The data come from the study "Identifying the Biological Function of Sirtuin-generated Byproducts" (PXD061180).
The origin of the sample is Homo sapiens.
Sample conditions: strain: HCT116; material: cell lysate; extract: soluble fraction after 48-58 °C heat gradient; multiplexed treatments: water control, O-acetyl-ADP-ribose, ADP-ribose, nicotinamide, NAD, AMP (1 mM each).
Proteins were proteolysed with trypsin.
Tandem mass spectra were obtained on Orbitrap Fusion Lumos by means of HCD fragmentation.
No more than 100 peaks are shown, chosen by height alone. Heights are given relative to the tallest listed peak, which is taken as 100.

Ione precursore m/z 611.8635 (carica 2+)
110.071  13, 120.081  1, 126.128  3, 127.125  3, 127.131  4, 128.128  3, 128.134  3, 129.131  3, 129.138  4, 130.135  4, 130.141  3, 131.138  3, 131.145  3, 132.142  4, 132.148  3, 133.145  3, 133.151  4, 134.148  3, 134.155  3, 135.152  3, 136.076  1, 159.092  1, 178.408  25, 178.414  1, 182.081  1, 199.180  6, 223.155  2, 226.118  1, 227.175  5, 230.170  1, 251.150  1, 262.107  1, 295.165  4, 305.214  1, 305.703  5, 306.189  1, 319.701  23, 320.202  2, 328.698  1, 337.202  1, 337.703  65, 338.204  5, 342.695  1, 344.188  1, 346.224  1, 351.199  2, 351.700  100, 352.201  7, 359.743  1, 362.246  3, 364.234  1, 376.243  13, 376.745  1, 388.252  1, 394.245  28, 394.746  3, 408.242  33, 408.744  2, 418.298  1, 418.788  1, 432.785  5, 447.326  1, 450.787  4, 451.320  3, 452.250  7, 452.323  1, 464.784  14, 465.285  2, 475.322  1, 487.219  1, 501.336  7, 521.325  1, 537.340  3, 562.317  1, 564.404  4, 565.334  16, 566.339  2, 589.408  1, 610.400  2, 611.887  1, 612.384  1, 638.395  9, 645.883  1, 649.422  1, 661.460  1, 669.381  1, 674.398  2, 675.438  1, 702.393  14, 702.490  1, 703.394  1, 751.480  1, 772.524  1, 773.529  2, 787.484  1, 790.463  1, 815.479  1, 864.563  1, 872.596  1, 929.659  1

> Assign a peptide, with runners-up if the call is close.
[TMTpro]-M[Oxidation]IHILLY
Probability: 0.99
Also possible: none close

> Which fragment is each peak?
* 182.081 = y1
* 295.165 = y2
* 452.250 = b1
* 565.334 = b2
* 702.393 = b3
* 815.479 = b4
* 464.784 = b5²⁺
* 501.336 = b2-CH4SO
* 638.395 = b3-CH4SO
* 751.480 = b4-CH4SO
* 864.563 = b5-CH4SO
* 537.340 = a2
* 674.398 = a3
* 787.484 = a4
* 364.234 = int(IHI)
* 110.071 = imm(H)
* 136.076 = imm(Y)
* 305.214 = cleaved tag
* 126.128 = tag reporter
* 127.125 = tag reporter
* 127.131 = tag reporter
* 128.128 = tag reporter
* 128.134 = tag reporter
* 129.131 = tag reporter
* 129.138 = tag reporter
* 130.135 = tag reporter
* 130.141 = tag reporter
* 131.138 = tag reporter
* 131.145 = tag reporter
* 132.142 = tag reporter
* 132.148 = tag reporter
* 133.145 = tag reporter
* 133.151 = tag reporter
* 134.148 = tag reporter
* 134.155 = tag reporter
* 135.152 = tag reporter
* 465.285 = b5²⁺ iso1
* 566.339 = b2 iso1
* 703.394 = b3 iso1

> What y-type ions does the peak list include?
y1 and y2.